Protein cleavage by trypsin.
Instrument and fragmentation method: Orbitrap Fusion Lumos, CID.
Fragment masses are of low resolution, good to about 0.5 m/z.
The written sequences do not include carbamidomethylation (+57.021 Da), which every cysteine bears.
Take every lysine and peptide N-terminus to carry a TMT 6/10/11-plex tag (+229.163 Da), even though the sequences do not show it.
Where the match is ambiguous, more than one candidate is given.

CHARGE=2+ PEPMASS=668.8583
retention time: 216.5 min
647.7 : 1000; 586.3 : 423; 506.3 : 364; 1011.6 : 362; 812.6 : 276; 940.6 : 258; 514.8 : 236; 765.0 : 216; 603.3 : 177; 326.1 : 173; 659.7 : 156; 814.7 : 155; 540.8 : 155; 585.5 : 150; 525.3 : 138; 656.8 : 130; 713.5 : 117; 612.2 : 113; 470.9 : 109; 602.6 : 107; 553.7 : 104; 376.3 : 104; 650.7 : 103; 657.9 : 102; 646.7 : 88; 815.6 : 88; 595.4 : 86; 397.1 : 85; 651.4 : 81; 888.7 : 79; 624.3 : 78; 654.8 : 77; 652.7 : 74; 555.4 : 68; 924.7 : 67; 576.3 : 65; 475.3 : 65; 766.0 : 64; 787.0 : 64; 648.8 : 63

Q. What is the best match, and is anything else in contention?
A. LLEQVQACF
Estimated confidence: 99%

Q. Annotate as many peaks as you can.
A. [(326.1, "y2"), (397.1, "y3"), (525.3, "y4"), (585.5, "b3"), (624.3, "y5"), (713.5, "b4"), (812.6, "b5"), (940.6, "b6"), (1011.6, "b7")]

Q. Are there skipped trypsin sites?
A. None.

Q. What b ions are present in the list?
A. b3, b4, b5, b6 and b7.